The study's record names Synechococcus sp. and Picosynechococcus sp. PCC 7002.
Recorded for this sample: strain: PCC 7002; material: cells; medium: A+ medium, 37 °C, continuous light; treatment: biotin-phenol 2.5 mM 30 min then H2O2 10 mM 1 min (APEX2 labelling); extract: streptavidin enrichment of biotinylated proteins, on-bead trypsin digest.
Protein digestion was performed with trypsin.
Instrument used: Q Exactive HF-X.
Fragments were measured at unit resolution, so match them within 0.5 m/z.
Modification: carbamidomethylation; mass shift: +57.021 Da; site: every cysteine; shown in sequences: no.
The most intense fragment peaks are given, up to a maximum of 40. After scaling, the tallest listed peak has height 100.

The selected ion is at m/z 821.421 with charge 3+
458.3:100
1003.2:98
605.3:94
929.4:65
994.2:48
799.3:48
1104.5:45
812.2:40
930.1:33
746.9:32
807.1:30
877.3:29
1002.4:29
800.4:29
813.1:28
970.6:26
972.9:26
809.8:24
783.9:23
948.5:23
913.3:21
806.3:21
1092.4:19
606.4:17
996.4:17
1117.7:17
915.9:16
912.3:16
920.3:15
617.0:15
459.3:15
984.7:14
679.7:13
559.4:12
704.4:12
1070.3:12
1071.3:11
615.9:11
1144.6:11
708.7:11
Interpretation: LESGKGEVGIFIQGN(deam)NNVFPWR, very weak; or LESGKGEVGIFIQGNN(deam)NVFPWR, very weak; or LESGKGEVGIFIQGNNN(deam)VFPWR, very weak
Positional isomers that this scan does not fully resolve.
From protein: NAD(P)H-quinone oxidoreductase subunit H (ndhH, Q8KX37); Position in protein: 331-352; Measured neutral mass: 2461.241 Da
Ions assigned (best match): y3 458.3; y3 isotope 459.3; b11^2 559.4; y4 605.3; y4 isotope 606.4; b12^2 615.9; y10^2 617.0; y5 704.4; b14^2 708.7; y12^2 746.9; y21^3 783.9; b18^2 929.4; b10 970.6; b19-H2O^2 994.2; b19^2 1003.2; y9 1104.5; b11 1117.7; b21^2 1144.6